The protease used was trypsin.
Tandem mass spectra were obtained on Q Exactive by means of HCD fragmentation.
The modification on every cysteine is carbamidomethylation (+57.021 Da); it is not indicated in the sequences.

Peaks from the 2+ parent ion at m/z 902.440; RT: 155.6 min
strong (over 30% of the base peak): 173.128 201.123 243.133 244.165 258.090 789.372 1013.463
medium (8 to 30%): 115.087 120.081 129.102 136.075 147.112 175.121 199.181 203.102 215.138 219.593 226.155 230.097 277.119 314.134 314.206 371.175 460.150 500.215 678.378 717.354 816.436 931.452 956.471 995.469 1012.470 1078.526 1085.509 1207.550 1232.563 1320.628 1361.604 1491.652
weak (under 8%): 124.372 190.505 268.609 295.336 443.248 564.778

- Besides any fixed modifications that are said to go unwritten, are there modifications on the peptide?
  Negative.

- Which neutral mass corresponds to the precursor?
  That works out to 1802.865 Da: (m/z − 1.00728) × 2.

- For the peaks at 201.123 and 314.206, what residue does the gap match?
  It works out to 113.083, which fits leucine or isoleucine (L/I) (residue mass 113.084).

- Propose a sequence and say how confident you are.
  TVIEEFEYDGYTIPK [99%]

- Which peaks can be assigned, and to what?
  120.081 imm(F), 129.102 y1-H2O, 136.075 imm(Y), 147.112 y1, 173.128 a2, 201.123 b2, 215.138 int TI, 226.155 y2-H2O, 243.133 int IE, 244.165 y2, 277.119 int EF, 314.206 b3, 443.248 b4, 678.378 y6, 956.471 y8, 1085.509 y9, 1232.563 y10, 1361.604 y11

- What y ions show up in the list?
  y1, y2, y6, y8, y9, y10 and y11.

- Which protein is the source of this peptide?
  Cytochrome P450 (LOC112276049, A0A2K1II26), residues 380 to 394.